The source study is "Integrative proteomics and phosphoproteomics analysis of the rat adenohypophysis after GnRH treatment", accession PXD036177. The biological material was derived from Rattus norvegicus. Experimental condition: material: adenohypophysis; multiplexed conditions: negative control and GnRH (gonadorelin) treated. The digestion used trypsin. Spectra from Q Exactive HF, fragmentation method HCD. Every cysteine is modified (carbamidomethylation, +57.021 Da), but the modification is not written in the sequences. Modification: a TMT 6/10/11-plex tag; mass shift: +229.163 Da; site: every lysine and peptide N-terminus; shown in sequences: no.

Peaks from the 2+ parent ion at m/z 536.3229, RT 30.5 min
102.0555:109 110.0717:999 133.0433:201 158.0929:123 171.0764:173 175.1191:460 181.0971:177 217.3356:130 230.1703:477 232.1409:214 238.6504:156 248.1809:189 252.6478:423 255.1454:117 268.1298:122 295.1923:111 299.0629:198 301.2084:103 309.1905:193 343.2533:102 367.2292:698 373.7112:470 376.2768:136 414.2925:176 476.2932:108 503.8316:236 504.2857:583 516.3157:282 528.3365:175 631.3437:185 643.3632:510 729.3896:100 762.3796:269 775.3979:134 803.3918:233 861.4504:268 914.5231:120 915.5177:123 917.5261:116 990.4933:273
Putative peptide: LGPLTEGR, probability 0.90
Formula: C44[13C]4H83N12[15N]O14
Calculated monoisotopic mass: 1070.6287 Da
Mass error: +2.4 ppm
Share of listed intensity explained: 16%
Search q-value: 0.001
Precursor neutral mass: 1070.631 Da
Explained peaks: 102.0555 (immonium E) | 158.0929 (y1-17) | 175.1191 (y1) | 230.1703 (cleaved tag) | 232.1409 (y2) | 343.2533 (b1) | 729.3896 (y7)